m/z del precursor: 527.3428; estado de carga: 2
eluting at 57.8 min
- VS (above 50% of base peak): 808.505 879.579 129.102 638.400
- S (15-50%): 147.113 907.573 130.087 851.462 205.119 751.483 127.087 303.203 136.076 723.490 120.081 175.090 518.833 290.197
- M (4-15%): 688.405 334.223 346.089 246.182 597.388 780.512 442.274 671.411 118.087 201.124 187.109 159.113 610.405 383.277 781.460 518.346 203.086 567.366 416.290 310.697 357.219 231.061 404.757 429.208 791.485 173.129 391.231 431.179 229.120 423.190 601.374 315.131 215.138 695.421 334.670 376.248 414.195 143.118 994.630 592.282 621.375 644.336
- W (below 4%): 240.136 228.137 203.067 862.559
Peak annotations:
m/z 129.102: y1-18
m/z 130.087: y1-17
m/z 147.113: y1
m/z 246.182: y2
m/z 303.203: y3
m/z 310.697: b6-18(2+)
m/z 376.248: b7(2+)
m/z 383.277: b3
m/z 404.757: b8(2+)
m/z 416.290: y4
m/z 518.833: precursor-17(2+)
m/z 567.366: b5
m/z 610.405: a6
m/z 621.375: b6-17
m/z 638.400: b6
m/z 671.411: y7
m/z 723.490: a7
m/z 751.483: b7
m/z 780.512: a8
m/z 791.485: b8-17
m/z 808.505: b8
m/z 879.579: a9
m/z 907.573: b9
Match: RLLPSALGVK
Confidence: secure, 99%
Modifications: none
Mass error: +0.4 ppm
Explained intensity: 59%
Bonds covered: 6 of 9
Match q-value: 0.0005
Protein match: Chromodomain-helicase-DNA-binding protein 3 (CHD3, Q12873)
Protein positions: 39-48
Neutral mass: 1052.671 Da
Residues the ladder does not order: R1-L3, P4-S5

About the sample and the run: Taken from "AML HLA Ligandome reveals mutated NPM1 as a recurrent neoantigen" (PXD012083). Sample from Homo sapiens. Sample preparation did not include digestion with a protease. Fragmentation was done with HCD.